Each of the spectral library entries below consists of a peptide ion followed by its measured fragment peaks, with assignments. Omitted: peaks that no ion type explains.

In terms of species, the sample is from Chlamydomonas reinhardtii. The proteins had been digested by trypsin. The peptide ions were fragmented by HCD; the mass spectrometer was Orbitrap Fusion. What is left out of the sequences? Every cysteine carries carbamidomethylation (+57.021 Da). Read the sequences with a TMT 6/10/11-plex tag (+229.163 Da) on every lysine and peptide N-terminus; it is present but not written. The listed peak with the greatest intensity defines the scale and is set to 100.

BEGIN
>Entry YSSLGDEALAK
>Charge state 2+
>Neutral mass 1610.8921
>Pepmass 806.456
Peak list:
1) 230.170;100 = cleaved tag
2) 365.238;17 = a1
3) 376.277;61 = y1
4) 393.233;39 = b1
5) 447.314;46 = y2
6) 480.267;30 = b2
7) 560.399;25 = y3
8) 567.299;32 = b3
9) 631.436;28 = y4
10) 680.382;31 = b4
11) 760.478;61 = y5
12) 797.450;51 = precursor-18^2+
13) 852.432;85 = b6
14) 875.506;17 = y6
15) 932.528;61 = y7
16) 981.480;43 = b7
17) 1045.612;19 = y8
18) 1052.512;52 = b8
19) 1132.644;27 = y9
20) 1165.594;43 = b9
21) 1219.669;55 = y10
22) 1236.629;37 = b10
END
Confidence in the match: high

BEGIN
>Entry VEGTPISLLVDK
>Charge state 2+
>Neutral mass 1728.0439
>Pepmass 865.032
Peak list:
1) 230.171;57 = cleaved tag
2) 301.244;19 = a1
3) 329.239;35 = b1
4) 376.276;100 = y1
5) 411.261;3 = int. PISL
6) 430.287;6 = a2
7) 458.283;38 = b2
8) 491.304;32 = y2
9) 515.304;20 = b3
10) 524.346;3 = int. PISLL
11) 588.358;27 = a4
12) 590.373;25 = y3
13) 598.342;4 = b4-18
14) 616.352;74 = b4
15) 703.458;22 = y4
16) 798.498;6 = a6
17) 816.543;10 = y5
18) 826.491;17 = b6
19) 856.029;28 = precursor-18^2+
20) 895.511;4 = b7-18
21) 903.574;22 = y6
22) 913.523;13 = b7
23) 1008.594;4 = b8-18
24) 1016.660;3 = y7
25) 1026.608;12 = b8
26) 1113.712;43 = y8
27) 1139.690;11 = b9
END
Confidence in the match: high